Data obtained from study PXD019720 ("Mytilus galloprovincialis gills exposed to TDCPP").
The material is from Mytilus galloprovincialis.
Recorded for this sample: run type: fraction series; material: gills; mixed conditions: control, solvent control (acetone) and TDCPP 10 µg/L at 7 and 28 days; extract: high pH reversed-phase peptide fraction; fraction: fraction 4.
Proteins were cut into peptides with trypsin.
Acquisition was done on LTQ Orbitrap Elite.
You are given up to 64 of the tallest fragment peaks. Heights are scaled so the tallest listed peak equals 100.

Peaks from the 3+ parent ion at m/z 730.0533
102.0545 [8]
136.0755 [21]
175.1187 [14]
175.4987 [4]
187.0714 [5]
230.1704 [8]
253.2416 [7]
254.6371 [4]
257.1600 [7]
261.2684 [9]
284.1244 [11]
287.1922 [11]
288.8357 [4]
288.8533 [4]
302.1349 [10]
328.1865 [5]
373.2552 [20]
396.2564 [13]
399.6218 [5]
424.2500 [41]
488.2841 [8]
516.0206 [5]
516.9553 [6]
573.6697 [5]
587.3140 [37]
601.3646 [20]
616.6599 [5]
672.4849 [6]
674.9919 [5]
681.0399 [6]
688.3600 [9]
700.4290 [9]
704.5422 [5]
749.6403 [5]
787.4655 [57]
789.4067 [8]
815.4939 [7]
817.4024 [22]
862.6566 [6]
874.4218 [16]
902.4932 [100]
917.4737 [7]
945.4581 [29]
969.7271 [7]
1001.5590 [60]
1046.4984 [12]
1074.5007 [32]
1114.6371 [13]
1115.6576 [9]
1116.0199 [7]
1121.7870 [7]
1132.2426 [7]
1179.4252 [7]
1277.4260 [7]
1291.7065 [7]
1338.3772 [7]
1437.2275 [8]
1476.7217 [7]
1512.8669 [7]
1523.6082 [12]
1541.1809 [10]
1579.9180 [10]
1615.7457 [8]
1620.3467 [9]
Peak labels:
y1 175.1187
y3 373.2552
y4 488.2841
y5 601.3646
y6 700.4290
y7 787.4655
y8 902.4932
y9 1001.5590
y10 1114.6371
b1 287.1922
b2 424.2500
b3 587.3140
b4 688.3600
b5 817.4024
b6 874.4218
b7 945.4581
b8 1074.5007
y2-NH3 257.1600
a2 396.2564
a5 789.4067
int. EG 187.0714
int. VDS-H2O 284.1244
int. VDS 302.1349
int. LVD 328.1865
E immonium 102.0545
Y immonium 136.0755
tag ion 230.1704
Putative IDs:
1. (+229.16)-GHYTEGAELVDSVLDVVR	99%
Mods: a TMT 6/10/11-plex tag on the N-terminus
Intensity explained: 70%
Cleavages seen: 16 of 17
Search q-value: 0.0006
Neutral mass: 2187.138 Da